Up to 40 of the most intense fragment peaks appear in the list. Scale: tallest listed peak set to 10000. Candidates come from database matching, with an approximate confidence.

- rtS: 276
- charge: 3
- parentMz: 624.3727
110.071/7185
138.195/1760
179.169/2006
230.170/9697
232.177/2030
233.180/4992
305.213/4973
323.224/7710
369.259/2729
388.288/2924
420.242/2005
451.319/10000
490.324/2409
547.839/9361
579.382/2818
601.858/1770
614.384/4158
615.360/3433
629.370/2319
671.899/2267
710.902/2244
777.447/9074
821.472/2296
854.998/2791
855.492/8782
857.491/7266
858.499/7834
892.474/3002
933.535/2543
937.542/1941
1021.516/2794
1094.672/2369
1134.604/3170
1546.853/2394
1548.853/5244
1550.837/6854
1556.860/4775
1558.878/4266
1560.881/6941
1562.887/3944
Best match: (+304.21)-K(+304.21)LEDYYK(+304.21)
How sure: 99%
Theoretical neutral mass: 1870.1022 Da | Error: -3.2 ppm | Intensity explained: 33% | Bonds covered: 6 of 6 | From protein: Syntaxin-binding protein 3 (STXBP3, O00186) | Residues: 214-220 | Species: Homo sapiens | Observed mass: 1870.096 Da | Order not fixed by the main ion series: none
Assigned peaks:
ion	m/z
tag ion	305.213
b1^2	369.259
y1	451.319
b3^2	490.324
b4^2	547.839
y2	614.384
b5^2	629.370
b6^2	710.902
y3	777.447
y4	892.474
y5	1021.516
b4	1094.672
y6	1134.604

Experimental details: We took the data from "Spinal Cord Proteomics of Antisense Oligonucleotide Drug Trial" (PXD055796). organism=Homo sapiens. Conditions of this sample: run type: fraction series; material: spinal cord tissue; extract: high-pH reversed-phase peptide fraction; fraction: 05. Proteins were cut into peptides with trypsin. Measured on Orbitrap Astral (HCD).